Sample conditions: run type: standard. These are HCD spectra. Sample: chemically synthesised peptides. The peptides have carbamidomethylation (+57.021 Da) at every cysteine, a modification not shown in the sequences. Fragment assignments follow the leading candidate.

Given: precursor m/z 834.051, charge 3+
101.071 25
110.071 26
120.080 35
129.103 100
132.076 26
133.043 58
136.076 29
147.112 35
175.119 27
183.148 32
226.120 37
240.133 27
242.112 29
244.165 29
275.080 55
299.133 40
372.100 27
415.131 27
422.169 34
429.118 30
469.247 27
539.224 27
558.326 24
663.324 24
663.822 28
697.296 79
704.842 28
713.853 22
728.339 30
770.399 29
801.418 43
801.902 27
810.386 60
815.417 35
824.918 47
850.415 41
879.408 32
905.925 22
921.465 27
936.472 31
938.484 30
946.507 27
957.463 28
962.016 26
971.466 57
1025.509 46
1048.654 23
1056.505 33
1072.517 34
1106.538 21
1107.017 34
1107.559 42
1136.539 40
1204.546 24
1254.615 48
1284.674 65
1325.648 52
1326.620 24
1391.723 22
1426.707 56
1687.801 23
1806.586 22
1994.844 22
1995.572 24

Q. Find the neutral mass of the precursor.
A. 2499.131 Da, which is the difference m/z − 1.00728 multiplied by 3.

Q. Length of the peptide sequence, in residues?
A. It contains 22 residues.

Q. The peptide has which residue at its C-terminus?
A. K (lysine).

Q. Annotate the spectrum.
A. 147.11 y1, 422.17 y3, 697.30 y5, 810.39 y6, 938.48 y7, 1025.51 y8, 1254.62 y10, 1325.65 y11, 663.32 y11++, 1426.71 y12, 713.85 y12++, 770.40 y13++, 850.42 y14++, 971.47 y16++, 1056.51 y18++, 275.08 b3, 129.10 y1-H2O, 921.47 y7-NH3, 1136.54 y9-NH3, 704.84 y12-H2O++, 905.93 y15-NH3++, 372.10 b4-NH3, 429.12 b5-NH3, 101.07 immonium Q, 120.08 immonium F, 133.04 immonium C(cam), 663.82 y11++ 13C

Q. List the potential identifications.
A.
1. GGCNGLNQCLTATQSKIFQCDK	secure

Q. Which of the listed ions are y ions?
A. y1, y3, y5, y6, y7, y8, y10, y11, y12, y13, y14, y16 and y18.

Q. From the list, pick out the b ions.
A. b3.

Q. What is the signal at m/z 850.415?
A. The signal at m/z 850.415 corresponds to y14++, namely the last 14 residues (CLTATQSKIFQCDK), charge 2+.